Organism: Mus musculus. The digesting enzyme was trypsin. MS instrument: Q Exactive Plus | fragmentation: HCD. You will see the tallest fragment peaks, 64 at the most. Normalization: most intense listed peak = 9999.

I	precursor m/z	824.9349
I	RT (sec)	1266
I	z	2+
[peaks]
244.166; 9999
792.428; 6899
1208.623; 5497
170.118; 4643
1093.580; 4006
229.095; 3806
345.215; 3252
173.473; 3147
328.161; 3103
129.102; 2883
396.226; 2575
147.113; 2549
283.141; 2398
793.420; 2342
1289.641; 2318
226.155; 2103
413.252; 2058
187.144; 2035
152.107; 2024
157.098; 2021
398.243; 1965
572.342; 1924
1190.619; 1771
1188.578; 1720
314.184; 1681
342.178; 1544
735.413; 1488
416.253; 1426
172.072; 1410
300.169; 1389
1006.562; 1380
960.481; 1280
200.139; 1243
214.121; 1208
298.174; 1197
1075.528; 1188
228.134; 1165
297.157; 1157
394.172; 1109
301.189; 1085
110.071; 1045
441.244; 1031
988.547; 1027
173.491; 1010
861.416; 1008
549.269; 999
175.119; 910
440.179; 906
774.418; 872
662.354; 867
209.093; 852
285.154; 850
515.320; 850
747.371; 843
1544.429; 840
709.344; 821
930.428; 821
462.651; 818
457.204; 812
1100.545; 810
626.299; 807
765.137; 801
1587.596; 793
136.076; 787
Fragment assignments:
244.166  y2
792.428  y8
1208.623  y11
1093.580  y10
229.095  internal-GGN
345.215  y3
328.161  b4
129.102  a2
147.113  y1
226.155  y2-H2O
413.252  a5
157.098  b2
398.243  y4-H2O
572.342  y6
1190.619  y11-H2O
342.178  internal-GGNL
735.413  y7
416.253  y4
172.072  internal-GN
300.169  a4
1006.562  y9
200.139  internal-NL-CO
214.121  b3
228.134  internal-NL
441.244  b5
988.547  y9-H2O
774.418  y8-H2O
515.320  y5
136.076  Imm-Y
ID: VGGNLDSK(hib)GYGVATPK
ID confidence: high, 90%
Alternatives: none close
Modifications: hydroxyisobutyrylation on K8 | Chemical formula: C72H117N19O25 | Monoisotopic mass: 1647.8468 Da | Backbone bonds with an ion: 14 of 15 | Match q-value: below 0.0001 | Precursor neutral mass: 1647.855 Da | Residues whose order the peaks leave open: V1-G2